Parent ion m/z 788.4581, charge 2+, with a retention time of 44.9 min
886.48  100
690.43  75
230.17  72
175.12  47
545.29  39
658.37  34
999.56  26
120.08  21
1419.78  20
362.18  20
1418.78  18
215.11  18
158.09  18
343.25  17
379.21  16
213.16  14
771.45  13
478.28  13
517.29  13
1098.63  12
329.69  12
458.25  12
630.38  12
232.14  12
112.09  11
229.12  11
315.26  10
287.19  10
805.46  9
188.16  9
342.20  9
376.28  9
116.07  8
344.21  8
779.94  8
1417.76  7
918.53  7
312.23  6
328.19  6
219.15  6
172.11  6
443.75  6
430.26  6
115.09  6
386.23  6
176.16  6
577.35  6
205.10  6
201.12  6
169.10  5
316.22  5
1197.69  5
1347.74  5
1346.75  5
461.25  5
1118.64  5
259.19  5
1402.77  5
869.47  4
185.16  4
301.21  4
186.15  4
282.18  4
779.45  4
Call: (tmt)-GGNSLLDLVVFGR (prob. 0.99)
Chemical formula: C68[13C]4H119N18[15N]O20
Calculated monoisotopic mass: 1574.8983 Da
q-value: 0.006
Observed mass: 1574.902 Da
Specificity: one end was not made by the enzyme
Assignments:
112.09 → Imm-R-NH3
120.08 → Imm-F
158.09 → y1-NH3+
175.12 → y1+
185.16 → internal-LV-CO
201.12 → internal-SL
205.10 → internal-FG
213.16 → internal-LV
215.11 → y2-NH3+
229.12 → internal-LD
230.17 → whole tag
232.14 → y2+
259.19 → a1+
287.19 → b1+
312.23 → internal-LVV
316.22 → a2+
328.19 → internal-DLV
342.20 → internal-LLD
344.21 → b2+
362.18 → y3-NH3+
379.21 → y3+
430.26 → a3+
458.25 → b3+
461.25 → y4-NH3+
478.28 → y4+
517.29 → a4+
545.29 → b4+
577.35 → y5+
630.38 → a5+
658.37 → b5+
690.43 → y6+
771.45 → b6+
779.45 → precursor-H2O++
779.94 → precursor-NH3++
805.46 → y7+
886.48 → b7+
918.53 → y8+
999.56 → b8+
1098.63 → b9+
1118.64 → y10+
1197.69 → b10+

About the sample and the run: A single TMT-labelled proteomics run of an Erwinia sample, apparently testing acquisition settings (Top10 HCD, isolation width 2, stepped collision energy 45, 60 min gradient). TMT-labelled peptides; LC-MS/MS with Top10 HCD, isolation window 2, stepped collision energy 45, 60 min gradient. Proteins were digested with trypsin. Fragmentation type: HCD.